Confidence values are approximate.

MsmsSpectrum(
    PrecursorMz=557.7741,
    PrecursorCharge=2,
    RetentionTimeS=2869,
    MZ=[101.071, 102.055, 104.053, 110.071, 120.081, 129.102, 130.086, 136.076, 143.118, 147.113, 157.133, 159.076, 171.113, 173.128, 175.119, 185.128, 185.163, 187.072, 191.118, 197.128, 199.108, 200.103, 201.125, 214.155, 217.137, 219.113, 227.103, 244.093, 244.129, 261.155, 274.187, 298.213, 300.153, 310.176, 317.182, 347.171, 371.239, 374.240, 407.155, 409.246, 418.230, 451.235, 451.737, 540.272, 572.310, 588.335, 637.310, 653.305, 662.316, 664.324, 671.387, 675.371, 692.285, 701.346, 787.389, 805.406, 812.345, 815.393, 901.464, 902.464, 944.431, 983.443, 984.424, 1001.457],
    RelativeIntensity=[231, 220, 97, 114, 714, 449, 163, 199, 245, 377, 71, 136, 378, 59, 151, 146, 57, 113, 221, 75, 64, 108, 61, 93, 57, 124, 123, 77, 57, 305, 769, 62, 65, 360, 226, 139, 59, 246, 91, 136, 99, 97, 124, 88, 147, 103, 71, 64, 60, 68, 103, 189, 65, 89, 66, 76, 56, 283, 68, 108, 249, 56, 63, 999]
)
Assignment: LGENEYVYK
Posterior probability: 99%
Could also be: n/a
Chemical formula: C51H75N11O17
Calculated mass: 1113.5342 Da
Error: -0.5 ppm
Share of listed intensity explained: 42%
Bond coverage: 8 of 8
Measured neutral mass: 1113.534 Da
Fragment assignments:
* 102.055 = E immonium
* 129.102 = y1-H2O
* 130.086 = y1-NH3
* 136.076 = Y immonium
* 143.118 = a2
* 147.113 = y1
* 171.113 = b2
* 300.153 = b3
* 310.176 = y2
* 407.155 = internal NEY
* 409.246 = y3
* 572.310 = y4
* 701.346 = y5
* 815.393 = y6
* 944.431 = y7
* 983.443 = y8-H2O
* 984.424 = y8-NH3
* 1001.457 = y8

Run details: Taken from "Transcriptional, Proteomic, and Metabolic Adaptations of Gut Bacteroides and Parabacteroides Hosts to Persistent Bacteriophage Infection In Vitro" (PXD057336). Protease used: trypsin. Acquisition details: instrument Orbitrap Exploris 480, fragmentation HCD.